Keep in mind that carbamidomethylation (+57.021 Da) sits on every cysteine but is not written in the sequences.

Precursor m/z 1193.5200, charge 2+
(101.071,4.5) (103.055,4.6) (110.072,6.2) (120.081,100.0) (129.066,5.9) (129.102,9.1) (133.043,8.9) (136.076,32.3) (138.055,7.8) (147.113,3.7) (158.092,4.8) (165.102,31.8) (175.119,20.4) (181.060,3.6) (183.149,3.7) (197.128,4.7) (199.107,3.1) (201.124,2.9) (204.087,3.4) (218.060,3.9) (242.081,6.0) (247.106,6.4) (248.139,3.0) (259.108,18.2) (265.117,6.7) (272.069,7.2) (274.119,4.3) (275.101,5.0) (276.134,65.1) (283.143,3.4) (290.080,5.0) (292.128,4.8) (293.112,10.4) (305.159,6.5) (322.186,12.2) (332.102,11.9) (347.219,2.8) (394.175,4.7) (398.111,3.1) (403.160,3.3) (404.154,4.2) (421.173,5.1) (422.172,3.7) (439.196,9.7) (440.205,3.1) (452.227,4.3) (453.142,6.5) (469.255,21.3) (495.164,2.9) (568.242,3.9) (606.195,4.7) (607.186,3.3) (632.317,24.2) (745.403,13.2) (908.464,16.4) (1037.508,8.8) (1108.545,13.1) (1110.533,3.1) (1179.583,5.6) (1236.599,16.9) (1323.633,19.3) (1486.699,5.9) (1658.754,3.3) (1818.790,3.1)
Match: FQYECGNYSGAAEYLYFFR as its M+1 isotope (confidence 75%); else FQYECGN[+0.9840]YSGAAEYLYFFR (confidence 15%)
Either deamidation, or the instrument picked a heavier isotope.
Protein's organism: Homo sapiens
Observed mass: 2385.025 Da (M+1 peak)
Peak annotations under the best match: Q immonium = 101.071, F immonium = 120.081, internal-GA = 129.066, C(cam) immonium = 133.043, Y immonium = 136.076, y1-NH3 = 158.092, y1 = 175.119, internal-CG = 218.060, a2 = 248.139, b2-NH3 = 259.108, internal-YE-CO = 265.117, internal-EC-H2O = 272.069, internal-YE-H2O = 275.101, b2 = 276.134, internal-EC = 290.080, internal-QY = 292.128, internal-YE = 293.112, y2-NH3 = 305.159, y2 = 322.186, internal-CGN = 332.102, internal-QYE-H2O = 403.160, internal-QYE = 421.173, b3-NH3 = 422.172, b3 = 439.196, y3-NH3 = 452.227, internal-YEC = 453.142, y3 = 469.255, internal-CGNY = 495.164, b4 = 568.242, y4 = 632.317, y5 = 745.403, y6 = 908.464, y7 = 1037.508, y8 = 1108.545, y9 = 1179.583, y10 = 1236.599, y11 = 1323.633, y12 = 1486.699

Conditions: Taxonomy: Homo sapiens. Recorded for this sample: material: primary fibroblasts; treatment: untreated control; extract: cytoplasmic fraction; method: LC-MS/MS data-dependent, Q Exactive, label-free. Proteins were cut into peptides with trypsin. For these spectra the fragmentation method was HCD.